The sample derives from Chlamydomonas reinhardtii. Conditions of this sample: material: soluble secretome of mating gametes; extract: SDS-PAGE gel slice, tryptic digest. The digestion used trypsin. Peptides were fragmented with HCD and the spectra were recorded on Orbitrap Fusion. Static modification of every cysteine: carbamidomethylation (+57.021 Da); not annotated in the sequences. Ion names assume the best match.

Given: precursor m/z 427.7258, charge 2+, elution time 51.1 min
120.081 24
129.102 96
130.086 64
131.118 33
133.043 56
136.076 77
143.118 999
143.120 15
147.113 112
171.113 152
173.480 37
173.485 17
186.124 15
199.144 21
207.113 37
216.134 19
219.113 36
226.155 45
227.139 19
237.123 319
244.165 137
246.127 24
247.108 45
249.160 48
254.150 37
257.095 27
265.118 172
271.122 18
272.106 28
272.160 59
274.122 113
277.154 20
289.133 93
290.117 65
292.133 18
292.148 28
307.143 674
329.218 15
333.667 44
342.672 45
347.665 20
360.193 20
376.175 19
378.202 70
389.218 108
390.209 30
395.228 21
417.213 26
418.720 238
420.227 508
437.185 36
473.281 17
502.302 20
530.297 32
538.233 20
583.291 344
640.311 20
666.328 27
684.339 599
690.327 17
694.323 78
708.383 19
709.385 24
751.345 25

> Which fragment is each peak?
y1 +K	147.113
y2 +C	307.143
y3 +L	420.227
y4 +Y	583.291
y4^2	292.148
y5 +T	684.339
y5^2	342.672
b2 +GL	171.113
b3 +T	272.160
y1-18	129.102
y1-17	130.086
y2-18	289.133
y2-17	290.117
y5-18	666.328
y5-18^2	333.667
y6-18^2	390.209
b3-18	254.150
b4-18	417.213
b5-18	530.297
b6-18	690.327
a2	143.118
a3	244.165
precursor-18^2	418.720
internal-TY-28	237.123
internal-LC-28	246.127
internal-TY-18	247.108
internal-YL-28	249.160
internal-TY	265.118
internal-LC	274.122
internal-YL	277.154
internal-LTY-18	360.193
internal-LTY	378.202
internal-YLC	437.185
internal-TYLC	538.233
imm(C(cam))	133.043
imm(Y)	136.076

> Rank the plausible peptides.
GLTYLCK
Est. probability: 99%